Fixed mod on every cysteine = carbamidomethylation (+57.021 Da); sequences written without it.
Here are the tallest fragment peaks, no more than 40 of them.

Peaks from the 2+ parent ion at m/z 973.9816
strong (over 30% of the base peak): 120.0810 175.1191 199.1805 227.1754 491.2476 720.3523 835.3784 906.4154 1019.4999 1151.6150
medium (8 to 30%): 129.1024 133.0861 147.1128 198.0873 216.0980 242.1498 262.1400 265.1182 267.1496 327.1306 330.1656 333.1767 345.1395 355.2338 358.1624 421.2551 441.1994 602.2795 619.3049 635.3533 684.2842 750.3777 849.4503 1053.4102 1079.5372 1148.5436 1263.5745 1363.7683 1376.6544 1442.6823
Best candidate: LLQSELDELAN[Deamidated]TQGTADK 99%
Modified residues: deamidation on N11; Monoisotopic mass: 1945.9480 Da; Intensity explained: 66%; Bond coverage: 14 of 17; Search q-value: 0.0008
Peak identities: {"y(1)-H2O": 129.1024, "y(1)": 147.1128, "internal QS-H2O": 198.0873, "a(2)": 199.1805, "internal QS": 216.0980, "b(2)": 227.1754, "internal LQ": 242.1498, "y(2)": 262.1400, "internal QSE-H2O": 327.1306, "internal SEL": 330.1656, "y(3)": 333.1767, "internal QSE": 345.1395, "b(3)": 355.2338, "internal ELD": 358.1624, "y(5)": 491.2476, "y(6)-NH3": 602.2795, "y(6)": 619.3049, "y(7)": 720.3523, "y(8)": 835.3784, "y(9)": 906.4154, "y(10)": 1019.4999, "y(11)": 1148.5436, "y(12)": 1263.5745, "y(13)": 1376.6544}

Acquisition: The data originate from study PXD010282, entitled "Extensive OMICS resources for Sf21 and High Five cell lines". The study covers Spodoptera frugiperda and Trichoplusia ni. Recorded for this sample: strain: Sf21; material: cells; extract: tryptic peptides, high pH reversed-phase prefractionated; method: MaxQuant Andromeda peak list, HCD FTMS. Digestion of the proteins employed trypsin. The peak lists were processed by MaxQuant, which moves fragments of known charge to their 1+ m/z.